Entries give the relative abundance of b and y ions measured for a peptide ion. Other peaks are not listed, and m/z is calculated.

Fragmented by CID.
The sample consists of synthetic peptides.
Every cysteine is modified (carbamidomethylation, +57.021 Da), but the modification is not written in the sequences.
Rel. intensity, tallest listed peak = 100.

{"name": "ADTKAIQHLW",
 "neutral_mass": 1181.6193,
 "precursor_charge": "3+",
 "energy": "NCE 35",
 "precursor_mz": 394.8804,
 "mz": [996.562, 865.453, 767.420, 728.394, 696.383, 600.335, 583.299, 556.298, 498.785, 489.772, 487.251, 455.240, 448.261, 433.230, 416.214, 348.695, 318.181, 300.671, 292.153, 288.119, 244.129, 228.124, 205.097, 187.071],
 "intensity": [1, 1, 1, 1, 1, 1, 10, 42, 100, 13, 2, 2, 3, 6, 1, 3, 5, 2, 4, 1, 1, 1, 10, 15],
 "assignment": ["y8", "b8", "y6", "b7", "y5", "b6", "y4", "y9 2+", "y8 2+", "b9 2+", "b5", "y3", "y7 2+", "b8 2+", "b4", "y5 2+", "y2", "b6 2+", "y4 2+", "b3", "b5 2+", "y3 2+", "y1", "b2"]}

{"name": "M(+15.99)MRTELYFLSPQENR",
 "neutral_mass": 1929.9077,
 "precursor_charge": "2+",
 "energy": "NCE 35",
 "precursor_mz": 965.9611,
 "mz": [1756.803, 1642.760, 1513.718, 1496.738, 1395.690, 1288.606, 1266.648, 1201.574, 1153.564, 1088.490, 990.500, 941.422, 892.443, 878.905, 843.432, 826.923, 778.359, 757.363, 730.348, 698.349, 693.333, 665.275, 643.316, 601.291, 577.285, 546.263, 544.749, 536.232, 471.215, 435.184, 422.220, 418.204, 289.162, 279.083],
 "intensity": [11, 37, 8, 28, 6, 45, 100, 29, 39, 8, 52, 18, 5, 27, 38, 31, 20, 6, 70, 13, 8, 74, 73, 58, 16, 6, 10, 5, 1, 16, 1, 6, 30, 3],
 "assignment": ["b14", "b13", "b12", "y12", "y11", "b10", "y10", "b9", "y9", "b8", "y8", "b7", "y14 2+", "b14 2+", "y7", "y13 2+", "b6", "b12 2+", "y6", "y11 2+", "b11 2+", "b5", "y5", "b9 2+", "y9 2+", "y4", "b8 2+", "b4", "b7 2+", "b3", "y7 2+", "y3", "y2", "b2"]}

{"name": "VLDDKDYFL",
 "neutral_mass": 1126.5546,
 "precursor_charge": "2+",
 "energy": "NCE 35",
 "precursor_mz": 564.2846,
 "mz": [1028.494, 996.467, 915.409, 849.399, 800.383, 686.336, 685.356, 571.309, 557.261, 498.737, 458.208, 443.214, 442.234, 425.203, 343.181, 328.187, 286.158, 279.170, 213.160],
 "intensity": [4, 58, 80, 22, 7, 5, 3, 2, 1, 100, 3, 8, 19, 3, 1, 7, 5, 13, 19],
 "assignment": ["y8", "b8", "y7", "b7", "y6", "b6", "y5", "b5", "y4", "b8 2+", "y7 2+", "b4", "y3", "b7 2+", "y5 2+", "b3", "b5 2+", "y2", "b2"]}

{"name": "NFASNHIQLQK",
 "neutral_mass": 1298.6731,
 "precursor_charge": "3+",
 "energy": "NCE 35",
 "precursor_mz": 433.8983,
 "mz": [1025.516, 912.432, 880.500, 766.457, 671.290, 629.398, 593.322, 577.291, 519.788, 516.314, 513.262, 484.270, 456.720, 440.754, 420.188, 388.255, 336.148, 333.156, 315.203, 275.171, 262.119, 147.113],
 "intensity": [1, 1, 1, 1, 1, 1, 6, 1, 100, 1, 1, 11, 1, 1, 1, 1, 1, 2, 1, 1, 10, 1],
 "assignment": ["b9", "b8", "y7", "y6", "b6", "y5", "y10 2+", "b10 2+", "y9 2+", "y4", "b9 2+", "y8 2+", "b8 2+", "y7 2+", "b4", "y3", "b6 2+", "b3", "y5 2+", "y2", "b2", "y1"]}

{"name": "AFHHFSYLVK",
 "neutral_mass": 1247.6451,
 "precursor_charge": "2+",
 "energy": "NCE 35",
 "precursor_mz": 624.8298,
 "mz": [1102.547, 1030.547, 1003.478, 893.488, 890.394, 756.429, 727.331, 640.299, 609.361, 589.311, 551.777, 522.329, 515.777, 502.243, 493.231, 447.248, 445.701, 364.169, 359.265, 356.172, 320.653, 305.184, 246.181, 219.113],
 "intensity": [17, 5, 15, 56, 4, 29, 3, 5, 10, 7, 12, 3, 100, 14, 10, 11, 1, 2, 2, 18, 1, 1, 4, 1],
 "assignment": ["b9", "y8", "b8", "y7", "b7", "y6", "b6", "b5", "y5", "y9 2+", "b9 2+", "y4", "y8 2+", "b8 2+", "b4", "y7 2+", "b7 2+", "b6 2+", "y3", "b3", "b5 2+", "y5 2+", "y2", "b2"]}

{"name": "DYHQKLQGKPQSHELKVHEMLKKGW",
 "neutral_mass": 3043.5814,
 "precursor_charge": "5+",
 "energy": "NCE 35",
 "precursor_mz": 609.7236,
 "mz": [1497.825, 1410.712, 1368.782, 1264.147, 1255.698, 1251.194, 1207.605, 1187.147, 1142.085, 1130.605, 1127.603, 1098.569, 1077.564, 1066.575, 1038.065, 1028.535, 977.192, 974.017, 970.474, 959.500, 947.504, 928.497, 925.491, 913.453, 895.453, 891.476, 885.799, 877.151, 861.461, 838.911, 834.465, 817.945, 805.406, 791.767, 785.394, 774.389, 762.433, 761.726, 754.072, 749.416, 711.386, 692.379, 684.895, 672.310, 662.344, 640.003, 631.393, 628.353, 617.330, 598.315, 597.304, 574.643, 564.305, 559.609, 549.788, 545.633, 544.215, 518.309, 516.595, 514.771, 470.909, 457.230, 456.932, 446.241, 419.238, 416.156, 399.212, 393.201, 390.214, 381.720, 376.539, 366.861, 343.516, 336.659, 324.163, 316.200, 305.156, 297.830, 279.098, 262.470, 262.119, 211.136, 205.097, 173.441],
 "intensity": [1, 1, 1, 1, 1, 1, 1, 1, 1, 1, 1, 1, 1, 1, 1, 7, 5, 11, 3, 2, 2, 4, 2, 5, 5, 13, 6, 3, 16, 7, 15, 8, 8, 32, 5, 5, 44, 26, 14, 40, 61, 100, 21, 11, 10, 10, 17, 14, 5, 33, 23, 36, 22, 22, 15, 24, 24, 15, 20, 19, 8, 7, 2, 13, 2, 16, 6, 6, 13, 8, 2, 3, 2, 3, 3, 2, 1, 2, 4, 9, 9, 1, 8, 1],
 "assignment": ["y12", "b12", "y11", "b21 2+", "y10", "y21 2+", "b20 2+", "y20 2+", "b19 2+", "y19 2+", "y9", "b9", "b18 2+", "y18 2+", "y17 2+", "y8", "y24 3+", "y16 2+", "b8", "b16 2+", "b24 3+", "b23 3+", "y15 2+", "b7", "b15 2+", "y7", "b22 3+", "y22 3+", "y14 2+", "b14 2+", "y21 3+", "y13 2+", "b20 3+", "y20 3+", "b6", "b13 2+", "y6", "b19 3+", "y19 3+", "y12 2+", "y18 3+", "y17 3+", "y11 2+", "b5", "b11 2+", "b16 3+", "y5", "y10 2+", "y15 3+", "b10 2+", "b15 3+", "y14 3+", "y9 2+", "b14 3+", "b9 2+", "y13 3+", "b4", "y4", "b13 3+", "y8 2+", "b12 3+", "b7 2+", "y11 3+", "y7 2+", "y10 3+", "b3", "b10 3+", "b6 2+", "y3", "y6 2+", "y9 3+", "b9 3+", "y8 3+", "b5 2+", "b8 3+", "y5 2+", "b7 3+", "y7 3+", "b2", "b6 3+", "y2", "y5 3+", "y1", "y4 3+"]}

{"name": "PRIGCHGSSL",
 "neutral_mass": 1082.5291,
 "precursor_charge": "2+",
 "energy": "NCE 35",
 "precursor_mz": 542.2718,
 "mz": [986.484, 952.442, 865.410, 830.383, 778.378, 721.356, 717.298, 660.277, 584.297, 500.246, 476.725, 433.208, 424.267, 415.695, 389.693, 367.245, 363.187, 361.182, 359.153, 306.166, 292.652, 254.161, 219.134],
 "intensity": [1, 1, 3, 21, 11, 51, 6, 2, 15, 21, 87, 100, 37, 2, 58, 7, 2, 19, 1, 3, 1, 17, 7],
 "assignment": ["y9", "b9", "b8", "y8", "b7", "b6", "y7", "y6", "b5", "y5", "b9 2+", "b8 2+", "b4", "y8 2+", "b7 2+", "b3", "y4", "b6 2+", "y7 2+", "y3", "b5 2+", "b2", "y2"]}

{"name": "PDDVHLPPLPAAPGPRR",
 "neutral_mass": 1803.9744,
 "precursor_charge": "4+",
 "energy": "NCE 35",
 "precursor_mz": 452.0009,
 "mz": [1081.568, 984.515, 934.558, 871.431, 821.474, 815.939, 774.378, 739.441, 724.421, 689.907, 689.362, 677.325, 653.384, 621.378, 612.325, 582.347, 576.806, 569.981, 564.835, 564.241, 544.295, 541.287, 531.639, 516.309, 493.297, 492.761, 485.294, 467.783, 460.274, 436.219, 428.273, 427.182, 414.587, 411.241, 387.693, 376.893, 362.714, 344.542, 339.166, 331.220, 328.114, 327.196, 312.191, 291.677, 282.624, 274.496, 243.151, 242.145, 213.087, 175.119, 166.114, 162.436],
 "intensity": [1, 1, 1, 1, 1, 1, 1, 1, 1, 1, 1, 16, 1, 2, 1, 1, 1, 3, 23, 8, 1, 1, 2, 9, 6, 6, 1, 1, 1, 2, 1, 1, 2, 15, 4, 100, 1, 1, 12, 1, 2, 1, 1, 1, 5, 3, 1, 1, 1, 1, 1, 1],
 "assignment": ["b10", "b9", "y9", "b8", "y8", "b16 2+", "b7", "y14 2+", "y7", "y13 2+", "b14 2+", "b6", "y6", "y12 2+", "b12 2+", "y5", "b11 2+", "y16 3+", "y11 2+", "b5", "b16 3+", "b10 2+", "y15 3+", "y10 2+", "y14 3+", "b9 2+", "y4", "y9 2+", "y13 3+", "b8 2+", "y3", "b4", "y12 3+", "y8 2+", "b7 2+", "y11 3+", "y7 2+", "y10 3+", "b6 2+", "y2", "b3", "y6 2+", "y9 3+", "y5 2+", "b5 2+", "y8 3+", "y4 2+", "y7 3+", "b2", "y1", "y2 2+", "y4 3+"]}

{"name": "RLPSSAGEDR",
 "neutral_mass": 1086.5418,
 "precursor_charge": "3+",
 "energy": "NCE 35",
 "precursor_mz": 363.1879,
 "mz": [721.311, 669.368, 634.279, 612.346, 547.247, 541.309, 476.210, 466.228, 457.222, 454.277, 419.188, 409.686, 399.709, 367.245, 361.159, 335.188, 317.643, 306.677, 290.146, 274.127, 271.158, 270.192, 238.609, 227.642, 210.098, 184.126, 175.119, 135.600],
 "intensity": [1, 1, 1, 9, 9, 25, 100, 2, 3, 8, 20, 1, 6, 1, 1, 28, 9, 63, 8, 31, 2, 1, 19, 1, 1, 1, 2, 1],
 "assignment": ["y7", "b7", "y6", "b6", "y5", "b5", "y4", "y9 2+", "b9 2+", "b4", "y3", "y8 2+", "b8 2+", "b3", "y7 2+", "b7 2+", "y6 2+", "b6 2+", "y2", "y5 2+", "b5 2+", "b2", "y4 2+", "b4 2+", "y3 2+", "b3 2+", "y1", "b2 2+"]}

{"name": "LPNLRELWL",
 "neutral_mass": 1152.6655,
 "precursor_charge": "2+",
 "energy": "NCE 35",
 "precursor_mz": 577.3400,
 "mz": [1040.589, 1022.578, 943.536, 836.499, 829.493, 723.415, 716.409, 594.372, 560.308, 520.798, 511.793, 472.272, 438.271, 431.265, 415.250, 362.211, 325.187, 318.181, 297.690, 211.144],
 "intensity": [1, 8, 7, 24, 4, 6, 7, 6, 42, 66, 100, 2, 4, 1, 1, 2, 2, 15, 1, 3],
 "assignment": ["y8", "b8", "y7", "b7", "y6", "b6", "y5", "b5", "y4", "y8 2+", "b8 2+", "y7 2+", "b4", "y3", "y6 2+", "b6 2+", "b3", "y2", "b5 2+", "b2"]}

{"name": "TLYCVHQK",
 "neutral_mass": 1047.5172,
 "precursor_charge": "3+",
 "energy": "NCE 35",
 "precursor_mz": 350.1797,
 "mz": [834.393, 671.329, 538.233, 511.299, 474.242, 451.713, 417.700, 412.230, 387.684, 378.202, 336.168, 275.171, 256.153, 215.139, 206.619, 147.113, 138.089],
 "intensity": [1, 1, 1, 1, 9, 5, 100, 1, 1, 1, 1, 1, 1, 11, 1, 1, 1],
 "assignment": ["y6", "y5", "b4", "y4", "y7 2+", "b7 2+", "y6 2+", "y3", "b6 2+", "b3", "y5 2+", "y2", "y4 2+", "b2", "y3 2+", "y1", "y2 2+"]}

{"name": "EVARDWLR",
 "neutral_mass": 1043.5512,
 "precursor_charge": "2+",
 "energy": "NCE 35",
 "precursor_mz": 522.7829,
 "mz": [915.516, 870.447, 816.448, 757.363, 745.410, 589.309, 571.283, 474.282, 458.262, 456.257, 435.727, 408.727, 379.185, 373.209, 300.155, 295.158, 288.203, 286.145, 229.118, 175.119],
 "intensity": [3, 38, 2, 9, 2, 24, 76, 100, 60, 11, 3, 7, 2, 5, 2, 2, 7, 1, 3, 21],
 "assignment": ["y7", "b7", "y6", "b6", "y5", "y4", "b5", "y3", "y7 2+", "b4", "b7 2+", "y6 2+", "b6 2+", "y5 2+", "b3", "y4 2+", "y2", "b5 2+", "b2", "y1"]}

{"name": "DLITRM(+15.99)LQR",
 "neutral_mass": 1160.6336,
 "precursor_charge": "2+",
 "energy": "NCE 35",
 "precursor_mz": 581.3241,
 "mz": [987.529, 933.530, 859.471, 820.446, 746.387, 719.398, 599.351, 563.297, 523.811, 494.268, 467.269, 443.250, 430.239, 416.262, 410.727, 373.697, 360.203, 342.202, 303.178, 300.179, 282.152, 229.118, 175.119],
 "intensity": [21, 1, 6, 1, 3, 1, 5, 15, 100, 8, 5, 5, 1, 5, 2, 1, 1, 3, 3, 1, 1, 9, 9],
 "assignment": ["b8", "y7", "b7", "y6", "b6", "y5", "b5", "y4", "y8 2+", "b8 2+", "y7 2+", "b4", "b7 2+", "y3", "y6 2+", "b6 2+", "y5 2+", "b3", "y2", "b5 2+", "y4 2+", "b2", "y1"]}

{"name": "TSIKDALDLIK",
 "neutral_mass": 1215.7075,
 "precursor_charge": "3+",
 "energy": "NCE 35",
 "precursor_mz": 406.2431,
 "mz": [957.525, 915.551, 844.441, 787.456, 729.414, 672.429, 616.330, 601.392, 558.337, 545.293, 535.808, 514.821, 488.308, 479.266, 458.279, 430.266, 422.724, 394.232, 373.281, 365.211, 336.718, 308.669, 302.171, 301.200, 273.150, 260.197, 244.658, 215.637, 189.087, 187.144, 147.113],
 "intensity": [2, 1, 3, 6, 3, 2, 18, 8, 35, 1, 1, 100, 67, 2, 10, 1, 10, 18, 16, 14, 1, 5, 2, 6, 1, 6, 5, 1, 22, 1, 3],
 "assignment": ["b9", "y8", "b8", "y7", "b7", "y6", "b6", "y5", "y10 2+", "b5", "b10 2+", "y9 2+", "y4", "b9 2+", "y8 2+", "b4", "b8 2+", "y7 2+", "y3", "b7 2+", "y6 2+", "b6 2+", "b3", "y5 2+", "b5 2+", "y2", "y4 2+", "b4 2+", "b2", "y3 2+", "y1"]}